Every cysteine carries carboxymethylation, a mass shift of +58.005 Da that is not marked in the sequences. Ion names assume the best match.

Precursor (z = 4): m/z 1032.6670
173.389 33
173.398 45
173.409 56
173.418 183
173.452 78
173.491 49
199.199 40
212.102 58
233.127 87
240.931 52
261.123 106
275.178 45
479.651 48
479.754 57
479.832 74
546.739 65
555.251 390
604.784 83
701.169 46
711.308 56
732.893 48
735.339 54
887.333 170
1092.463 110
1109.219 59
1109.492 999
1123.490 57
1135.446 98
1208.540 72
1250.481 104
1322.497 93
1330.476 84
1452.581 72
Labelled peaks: y10 = 1109.492, y10++ = 555.251, y11++ +V = 604.784, b20++ = 1135.446, b23++ +DNC = 1330.476, y10-NH3 = 1092.463, y10-NH3++ = 546.739, int PN = 212.102, int PY-CO = 233.127, int PY = 261.123
Top hit: IGDTCDNNQDIDEDGHQNNLDNCPYVPNANQADHDK - tentative

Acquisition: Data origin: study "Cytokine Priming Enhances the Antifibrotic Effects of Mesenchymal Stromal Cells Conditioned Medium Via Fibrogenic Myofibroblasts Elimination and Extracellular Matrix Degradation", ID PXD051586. The sample under study is from Homo sapiens. Recorded for this sample: strain: adipose-derived mesenchymal stromal cells; material: conditioned medium; treatment: none (resting); extract: proteins retained on 3 kDa filter. The digestion used trypsin. Instrument: Orbitrap Fusion.